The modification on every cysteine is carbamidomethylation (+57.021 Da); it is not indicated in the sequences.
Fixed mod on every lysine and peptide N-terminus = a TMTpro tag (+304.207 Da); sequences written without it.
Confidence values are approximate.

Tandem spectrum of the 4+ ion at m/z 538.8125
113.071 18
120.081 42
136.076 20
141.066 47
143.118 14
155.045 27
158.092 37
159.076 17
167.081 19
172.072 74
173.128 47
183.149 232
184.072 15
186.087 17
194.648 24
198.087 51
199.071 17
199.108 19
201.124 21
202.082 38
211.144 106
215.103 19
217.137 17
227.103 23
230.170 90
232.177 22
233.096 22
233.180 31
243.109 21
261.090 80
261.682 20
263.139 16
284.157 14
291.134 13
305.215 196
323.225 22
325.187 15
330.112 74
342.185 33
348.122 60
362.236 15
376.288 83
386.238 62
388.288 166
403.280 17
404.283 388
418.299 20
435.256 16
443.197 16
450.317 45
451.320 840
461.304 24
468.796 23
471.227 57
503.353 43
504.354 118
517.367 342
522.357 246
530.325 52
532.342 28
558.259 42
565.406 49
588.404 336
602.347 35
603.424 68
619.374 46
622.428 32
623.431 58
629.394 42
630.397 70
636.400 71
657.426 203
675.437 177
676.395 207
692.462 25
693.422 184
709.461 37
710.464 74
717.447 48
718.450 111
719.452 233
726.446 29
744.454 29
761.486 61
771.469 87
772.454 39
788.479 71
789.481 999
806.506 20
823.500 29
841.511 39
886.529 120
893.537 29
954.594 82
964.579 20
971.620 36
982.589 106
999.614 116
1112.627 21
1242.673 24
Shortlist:
- VLASNPIMESIGNAK (prob. 0.99)
Chemical formula: C82[13C]14H164N20[15N]4O28S; Theoretical neutral mass: 2151.2219 Da; Precursor mass error: -0.5 ppm; Share of listed intensity explained: 72%; Bond coverage: 13 of 14; Protein match: Unconventional myosin-Va (Myo5a, Q9QYF3); Position in protein: 196-210; Species: Rattus norvegicus; Precursor neutral mass: 2151.221 Da; Order taken from the database: M8-E9
Fragment ions: 141.066 [internal AS-H2O] | 158.092 [internal NA-CO] | 159.076 [internal AS] | 172.072 [internal GN] | 173.128 [internal SI-CO] | 183.149 [internal PI-CO] | 184.072 [internal SN-H2O] | 186.087 [internal NA] | 201.124 [internal SI] | 202.082 [internal SN] | 211.144 [internal PI] | 233.096 [internal ME-CO] | 243.109 [internal GNA] | 261.090 [internal ME] | 261.682 [y2^2] | 305.215 [whole tag] | 325.187 [internal NPI] | 330.112 [internal MES-H2O] | 342.185 [internal PIM] | 348.122 [internal MES] | 376.288 [a1] | 404.283 [b1] | 451.320 [y1] | 471.227 [internal PIME] | 517.367 [b2] | 522.357 [y2] | 558.259 [internal PIMES] | 588.404 [b3] | 619.374 [y3-NH3] | 636.400 [y3] | 657.426 [b4-H2O] | 675.437 [b4] | 676.395 [y4-NH3] | 693.422 [y4] | 761.486 [a5] | 771.469 [b5-H2O] | 772.454 [b5-NH3] | 789.481 [b5] | 806.506 [y5] | 886.529 [b6] | 893.537 [y6] | 971.620 [a7] | 982.589 [b7-NH3] | 999.614 [b7] | 1242.673 [b9-NH3]

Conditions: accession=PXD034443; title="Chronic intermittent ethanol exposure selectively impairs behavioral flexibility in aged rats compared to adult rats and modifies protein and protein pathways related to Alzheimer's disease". Organism of origin: Rattus norvegicus. Sample details: material: hippocampus; time: young adult (8 weeks old at start); tmt mix: ethanol gavage and water gavage rats; fraction: 15. Protein cleavage by trypsin. Which instrument? Q Exactive HF.